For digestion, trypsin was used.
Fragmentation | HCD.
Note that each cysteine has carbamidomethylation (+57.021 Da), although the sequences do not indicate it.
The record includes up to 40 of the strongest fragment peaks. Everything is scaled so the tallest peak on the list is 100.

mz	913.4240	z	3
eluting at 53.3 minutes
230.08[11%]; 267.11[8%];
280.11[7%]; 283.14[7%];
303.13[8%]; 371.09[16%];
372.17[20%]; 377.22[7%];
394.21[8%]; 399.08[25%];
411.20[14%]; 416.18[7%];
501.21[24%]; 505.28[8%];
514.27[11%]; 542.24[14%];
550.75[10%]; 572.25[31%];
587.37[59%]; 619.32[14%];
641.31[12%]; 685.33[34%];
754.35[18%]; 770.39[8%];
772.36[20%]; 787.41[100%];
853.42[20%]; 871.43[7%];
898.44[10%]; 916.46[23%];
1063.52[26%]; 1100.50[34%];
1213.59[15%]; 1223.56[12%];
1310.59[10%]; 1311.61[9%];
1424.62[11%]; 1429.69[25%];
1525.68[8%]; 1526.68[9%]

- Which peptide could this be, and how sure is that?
  #1 AYHEALSVNDITNSCFEPANQMVK, 0.99

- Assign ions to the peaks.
  787.41: y7
685.33: b6
1100.50: b10
572.25: b5
1063.52: y9
501.21: b4
916.46: y8
853.42: b8-18
772.36: b7
372.17: b3
754.35: b7-18
1213.59: b11
619.32: y5
542.24: b10-17(2+)
411.20: int(PANQ)
1223.56: y10
641.31: int(PANQMV)
230.08: int(ND)
1424.62: y12
1310.59: y11
898.44: y8-18
550.75: b10(2+)
1526.68: y13 13C
1525.68: y13
505.28: y4
394.21: y7(2+)
267.11: int(HE)
303.13: int(TNS)
770.39: y7-17
283.14: int(PAN)
871.43: b8
377.22: y3
416.18: int(SVND)

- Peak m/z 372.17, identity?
  That's b3 at m/z 372.17, in other words the first 3 residues (AYH), charge 1+.

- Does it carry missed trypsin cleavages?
  No, none.

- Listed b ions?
  b3, b4, b5, b6, b7, b8, b10 and b11.